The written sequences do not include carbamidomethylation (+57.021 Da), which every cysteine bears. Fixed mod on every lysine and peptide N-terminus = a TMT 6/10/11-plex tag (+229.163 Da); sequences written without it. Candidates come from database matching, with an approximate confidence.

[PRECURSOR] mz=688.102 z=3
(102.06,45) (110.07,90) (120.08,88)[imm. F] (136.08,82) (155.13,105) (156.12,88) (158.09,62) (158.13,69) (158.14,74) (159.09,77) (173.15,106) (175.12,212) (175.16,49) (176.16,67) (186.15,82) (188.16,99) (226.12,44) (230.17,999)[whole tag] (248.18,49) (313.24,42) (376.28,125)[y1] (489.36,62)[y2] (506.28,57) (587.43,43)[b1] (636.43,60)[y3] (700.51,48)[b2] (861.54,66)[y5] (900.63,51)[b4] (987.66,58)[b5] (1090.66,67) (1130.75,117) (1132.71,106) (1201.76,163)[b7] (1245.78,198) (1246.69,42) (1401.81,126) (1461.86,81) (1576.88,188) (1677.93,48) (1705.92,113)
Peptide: KLISSVDPQFLK (99%)
Modified residues: only the fixed ones; Calculated mass: 2061.2806 Da; Matched intensity: 41%; Protein: Protein PBDC1 (PBDC1, Q9BVG4); Location: 52-63; Protein's organism: Homo sapiens; Measured neutral mass: 2061.284 Da; Termini: one end was not made by the enzyme; Order not shown by the fragments: I3-S4, V6-D7, P8-Q9

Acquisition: The sample derives from Homo sapiens. Experimental condition: strain: iPSC line with NKX2-1 GFP and SFTPC tdTomato reporters; material: iPSC-derived alveolar epithelial type 2 cells; genotype: doxycycline-inducible KRAS G12D in AAVS1; extract: whole proteome; tmt mix: doxycycline vs vehicle. Peptides were generated by digestion with trypsin. Analysis was carried out on Q Exactive HF-X. Multiply charged fragments may be listed at their singly charged m/z, since the data were charge-deconvoluted.